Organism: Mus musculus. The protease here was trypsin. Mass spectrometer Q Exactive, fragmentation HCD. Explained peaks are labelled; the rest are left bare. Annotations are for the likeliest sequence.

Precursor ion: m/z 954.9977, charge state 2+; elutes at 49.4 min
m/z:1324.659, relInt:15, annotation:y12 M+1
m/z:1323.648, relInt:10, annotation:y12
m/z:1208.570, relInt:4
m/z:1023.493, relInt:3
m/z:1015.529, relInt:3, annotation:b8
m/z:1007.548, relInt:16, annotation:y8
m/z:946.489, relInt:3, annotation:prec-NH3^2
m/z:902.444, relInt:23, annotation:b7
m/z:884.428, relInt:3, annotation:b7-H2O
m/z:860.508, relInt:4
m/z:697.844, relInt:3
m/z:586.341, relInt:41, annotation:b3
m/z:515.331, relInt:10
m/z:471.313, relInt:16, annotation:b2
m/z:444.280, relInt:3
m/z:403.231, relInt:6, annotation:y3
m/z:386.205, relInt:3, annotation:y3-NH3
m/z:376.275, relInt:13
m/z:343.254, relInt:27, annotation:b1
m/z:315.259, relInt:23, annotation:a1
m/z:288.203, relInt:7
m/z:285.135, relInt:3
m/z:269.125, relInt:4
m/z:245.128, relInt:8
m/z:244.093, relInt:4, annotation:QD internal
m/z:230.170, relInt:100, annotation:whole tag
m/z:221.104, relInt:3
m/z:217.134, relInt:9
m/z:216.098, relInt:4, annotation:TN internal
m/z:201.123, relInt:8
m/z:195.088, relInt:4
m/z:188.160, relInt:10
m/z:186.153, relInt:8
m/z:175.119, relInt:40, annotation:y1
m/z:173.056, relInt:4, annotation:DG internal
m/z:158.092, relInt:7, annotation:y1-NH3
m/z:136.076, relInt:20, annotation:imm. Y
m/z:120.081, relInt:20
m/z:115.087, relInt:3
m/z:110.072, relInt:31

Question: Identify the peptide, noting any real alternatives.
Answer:
#1 [+229.1629]-LQDGGSDITNYIVER	99%

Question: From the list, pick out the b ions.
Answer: b1, b2, b3, b7 and b8.

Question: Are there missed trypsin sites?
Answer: Missed cleavages: none.

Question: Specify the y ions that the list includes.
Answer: y1, y3, y8 and y12.